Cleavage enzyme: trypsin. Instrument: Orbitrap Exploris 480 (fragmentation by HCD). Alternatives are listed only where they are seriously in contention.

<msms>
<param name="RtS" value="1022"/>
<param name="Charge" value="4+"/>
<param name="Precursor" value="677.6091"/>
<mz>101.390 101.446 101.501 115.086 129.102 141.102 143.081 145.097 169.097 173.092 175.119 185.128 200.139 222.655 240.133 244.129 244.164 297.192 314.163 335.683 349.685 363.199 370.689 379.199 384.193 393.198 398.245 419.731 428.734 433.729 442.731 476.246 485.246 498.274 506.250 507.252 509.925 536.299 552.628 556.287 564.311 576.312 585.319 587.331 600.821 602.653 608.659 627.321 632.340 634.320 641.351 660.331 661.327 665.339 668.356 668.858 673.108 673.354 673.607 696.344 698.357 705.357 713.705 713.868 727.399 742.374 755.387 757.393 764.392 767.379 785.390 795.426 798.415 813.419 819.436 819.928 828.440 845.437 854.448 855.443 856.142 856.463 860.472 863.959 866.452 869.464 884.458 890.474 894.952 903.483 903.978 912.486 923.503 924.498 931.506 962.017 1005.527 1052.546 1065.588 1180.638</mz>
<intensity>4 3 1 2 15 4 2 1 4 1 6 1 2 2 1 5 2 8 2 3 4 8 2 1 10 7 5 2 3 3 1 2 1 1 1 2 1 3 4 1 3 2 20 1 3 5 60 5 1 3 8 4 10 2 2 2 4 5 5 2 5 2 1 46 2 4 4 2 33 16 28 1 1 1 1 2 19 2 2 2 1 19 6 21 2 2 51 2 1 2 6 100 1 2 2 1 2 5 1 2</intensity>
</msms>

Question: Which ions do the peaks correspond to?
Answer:
| m/z | ion |
|---|---|
| 175.119 | y1 |
| 222.655 | y3^2+ |
| 536.299 | y8^2+ |
| 600.821 | y9^2+ |
| 665.339 | y10^2+ |
| 713.868 | y11^2+ |
| 476.246 | y11^3+ |
| 764.392 | y12^2+ |
| 509.925 | y12^3+ |
| 828.440 | y13^2+ |
| 552.628 | y13^3+ |
| 863.959 | y14^2+ |
| 576.312 | y14^3+ |
| 912.486 | y15^2+ |
| 608.659 | y15^3+ |
| 962.017 | y16^2+ |
| 1005.527 | y17^2+ |
| 143.081 | b2 |
| 498.274 | b5 |
| 627.321 | b6 |
| 314.163 | b6^2+ |
| 698.357 | b7 |
| 349.685 | b7^2+ |
| 785.390 | b8 |
| 393.198 | b8^2+ |
| 884.458 | b9 |
| 442.731 | b9^2+ |
| 1052.546 | b11 |
| 1180.638 | b12 |
| 641.351 | b13^2+ |
| 755.387 | b21^3+ |
| 813.419 | y6-17 |
| 705.357 | y11-17^2+ |
| 819.436 | y13-18^2+ |
| 819.928 | y13-17^2+ |
| 855.443 | y14-17^2+ |
| 903.483 | y15-18^2+ |
| 903.978 | y15-17^2+ |
| 767.379 | b8-18 |
| 384.193 | b8-18^2+ |
| 866.452 | b9-18 |
| 433.729 | b9-18^2+ |
| 632.340 | b13-18^2+ |
| 115.086 | a2 |
| 757.393 | a8 |
| 856.463 | a9 |
| 673.108 | precursor-18^4+ |
| 673.354 | precursor-17^4+ |
| 141.102 | int. PA-28 |
| 169.097 | int. PA |
| 200.139 | int. AK |
| 297.192 | int. PAK |
| 485.246 | int. ARQE |
| 673.607 | precursor-17^4+ isotope |

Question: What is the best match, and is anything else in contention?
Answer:
  AAARQEASVPAKTPEELQQEELRR | confident